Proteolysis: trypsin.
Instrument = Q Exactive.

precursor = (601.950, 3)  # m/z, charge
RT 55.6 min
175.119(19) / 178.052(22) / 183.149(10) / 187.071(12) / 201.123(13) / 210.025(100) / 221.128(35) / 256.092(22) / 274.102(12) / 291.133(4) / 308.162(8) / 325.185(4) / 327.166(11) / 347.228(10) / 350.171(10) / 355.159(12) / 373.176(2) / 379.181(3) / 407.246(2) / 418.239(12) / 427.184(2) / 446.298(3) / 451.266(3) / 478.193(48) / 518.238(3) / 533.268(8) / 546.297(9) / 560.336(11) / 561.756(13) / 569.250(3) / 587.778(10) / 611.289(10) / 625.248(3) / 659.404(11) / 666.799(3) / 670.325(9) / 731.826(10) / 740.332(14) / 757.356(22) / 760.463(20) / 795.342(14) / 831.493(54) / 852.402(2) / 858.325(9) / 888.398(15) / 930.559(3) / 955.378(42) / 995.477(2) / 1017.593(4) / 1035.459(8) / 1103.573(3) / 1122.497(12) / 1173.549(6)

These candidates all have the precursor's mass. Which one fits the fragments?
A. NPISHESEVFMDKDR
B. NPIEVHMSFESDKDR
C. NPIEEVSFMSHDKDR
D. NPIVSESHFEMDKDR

Which one? C, NPIEEVSFMSHDKDR.

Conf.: secure
Fragment assignments: [(175.119, "y1"), (418.239, "y3"), (533.268, "y4"), (670.325, "y5"), (757.356, "y6"), (379.181, "y6^2"), (888.398, "y7"), (1035.459, "y8"), (518.238, "y8^2"), (1122.497, "y9"), (561.756, "y9^2"), (611.289, "y10^2"), (740.332, "y12^2"), (325.185, "b3"), (666.799, "y11-18^2"), (731.826, "y12-17^2"), (308.162, "b3-17")]